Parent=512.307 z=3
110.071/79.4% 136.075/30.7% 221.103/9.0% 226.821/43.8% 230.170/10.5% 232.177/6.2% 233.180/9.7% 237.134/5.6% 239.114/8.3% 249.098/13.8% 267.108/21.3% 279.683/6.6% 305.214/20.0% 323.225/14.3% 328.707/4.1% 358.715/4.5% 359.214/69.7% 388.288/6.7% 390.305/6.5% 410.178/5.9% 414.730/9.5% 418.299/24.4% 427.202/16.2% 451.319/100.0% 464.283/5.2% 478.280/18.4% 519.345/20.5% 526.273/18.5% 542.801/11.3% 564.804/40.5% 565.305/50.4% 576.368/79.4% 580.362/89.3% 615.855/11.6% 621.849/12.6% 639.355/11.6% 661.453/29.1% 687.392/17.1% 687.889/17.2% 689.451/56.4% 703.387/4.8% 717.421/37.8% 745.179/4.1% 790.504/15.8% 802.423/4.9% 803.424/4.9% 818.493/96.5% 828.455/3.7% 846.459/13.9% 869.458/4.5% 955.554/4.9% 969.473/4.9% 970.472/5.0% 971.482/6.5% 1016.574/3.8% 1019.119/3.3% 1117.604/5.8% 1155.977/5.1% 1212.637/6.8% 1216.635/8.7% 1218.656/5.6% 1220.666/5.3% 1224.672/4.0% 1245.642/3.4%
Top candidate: (tmtpro)-LTGLEHEK(tmtpro)
Estimated confidence: 0.99
Mods: a TMTpro tag on the N-terminus and a TMTpro tag on K8 | Elemental formula: C56[13C]14H117N13[15N]4O20 | Monoisotopic mass: 1533.9012 Da | Intensity explained: 65% | Bond coverage: 7 of 7 | Precursor neutral mass: 1533.899 Da
Fragment ions:
y1 +K(tmtpro) 451.319
y2 +E 580.362
y3 +H 717.421
y3++ 359.214
y4 +E 846.459
y6 +GL 1016.574
b1 +(tmtpro)-L 418.299
b2 +T 519.345
b3 +G 576.368
b4 +L 689.451
b5 +E 818.493
b6 +H 955.554
b6++ 478.280
b7++ +E 542.801
y4-H2O 828.455
y4-H2O++ 414.730
a1 390.305
a4 661.453
a5 790.504
internal-EH-CO 239.114
internal-EH-H2O 249.098
internal-EH 267.108
imm. H 110.071
whole tag 305.214

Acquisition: Proteolysis was carried out with trypsin. Analysis was carried out on Orbitrap Fusion Lumos.